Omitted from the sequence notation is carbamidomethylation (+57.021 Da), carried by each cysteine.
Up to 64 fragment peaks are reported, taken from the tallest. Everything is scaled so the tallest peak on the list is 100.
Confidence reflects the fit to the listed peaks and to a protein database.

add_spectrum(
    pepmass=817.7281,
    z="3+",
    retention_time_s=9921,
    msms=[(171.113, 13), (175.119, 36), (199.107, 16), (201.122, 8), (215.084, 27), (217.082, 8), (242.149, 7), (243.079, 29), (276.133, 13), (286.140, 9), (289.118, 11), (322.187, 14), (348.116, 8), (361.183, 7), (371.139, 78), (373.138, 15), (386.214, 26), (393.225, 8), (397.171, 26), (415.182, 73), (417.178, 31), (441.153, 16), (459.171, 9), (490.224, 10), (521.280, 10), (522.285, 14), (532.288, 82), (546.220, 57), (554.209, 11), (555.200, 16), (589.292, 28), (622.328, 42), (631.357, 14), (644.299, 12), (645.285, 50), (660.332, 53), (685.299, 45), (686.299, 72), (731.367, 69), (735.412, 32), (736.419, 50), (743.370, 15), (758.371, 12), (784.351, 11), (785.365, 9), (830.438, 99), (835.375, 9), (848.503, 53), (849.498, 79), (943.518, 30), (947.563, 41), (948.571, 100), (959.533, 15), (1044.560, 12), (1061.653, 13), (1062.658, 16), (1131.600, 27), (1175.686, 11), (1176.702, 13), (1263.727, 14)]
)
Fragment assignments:
175.12 → y1 +R
361.18 → y3 +EG
490.22 → y4 +E
589.29 → y5 +V
660.33 → y6 +A
731.37 → y7 +A
830.44 → y8 +V
943.52 → y9 +I
1044.56 → y10 +T
1131.60 → y11 +S
199.11 → b2 +[+26.0157]-TA
286.14 → b3 +S
415.18 → b4 +E
546.22 → b5 +M
645.29 → b6 +V
758.37 → b7 +L
397.17 → b4-H2O
171.11 → a2
242.15 → int(VAA)
Top candidate: [+26.0157]-TASEMVLADDNFSTIVAAVEEGR, high, 90%
Backbone bonds with an ion: 16 of 22 | Neutral mass: 2450.162 Da | Residues the ladder does not order: T1-A2, A8-F12, E21-G22

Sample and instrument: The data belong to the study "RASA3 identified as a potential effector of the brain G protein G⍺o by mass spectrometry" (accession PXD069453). The sample originates from Mus musculus. Experimental condition: material: whole brain lysate immunoprecipitate; treatment: anti-Gαo IP, GDP; dose: 100 µM nucleotide; extract: gel plug in-gel tryptic digest. Cleaved with trypsin. Analysis was carried out on Q Exactive Plus.